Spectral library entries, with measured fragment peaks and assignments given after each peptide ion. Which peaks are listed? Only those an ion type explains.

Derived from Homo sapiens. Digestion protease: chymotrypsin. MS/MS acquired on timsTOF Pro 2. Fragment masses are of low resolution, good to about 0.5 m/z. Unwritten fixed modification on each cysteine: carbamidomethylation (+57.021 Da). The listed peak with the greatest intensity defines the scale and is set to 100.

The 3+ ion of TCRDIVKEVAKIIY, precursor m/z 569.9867
295.2/25 y2; 437.2/10 b7^2; 472.3/31 b12^3;
501.8/39 b8^2; 516.2/11 b4-NH3; 533.2/21 b4;
551.3/30 b9^2; 586.8/25 b10^2; 646.3/11 b5;
650.9/44 b11^2; 706.5/13 y6; 707.4/100 b12^2;
745.4/64 b6; 746.4/40 b6 M+1; 764.0/29 b13^2
ID confidence: near certain, 99%

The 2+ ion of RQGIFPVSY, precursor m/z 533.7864
269.1/21 y2; 342.2/3 b3; 427.3/8 a4;
455.3/24 b4; 456.3/5 b4 M+1; 465.3/10 y4;
524.8/4 precursor-H2O^2; 574.4/25 a5; 594.3/2 y5-H2O;
602.4/100 b5; 603.4/37 b5 M+1; 671.4/2 a6;
699.4/5 b6; 770.5/38 a7; 798.5/53 b7;
857.5/3 a8; 867.5/4 b8-H2O; 885.5/17 b8;
886.5/11 b8 M+1
ID confidence: near certain, 99%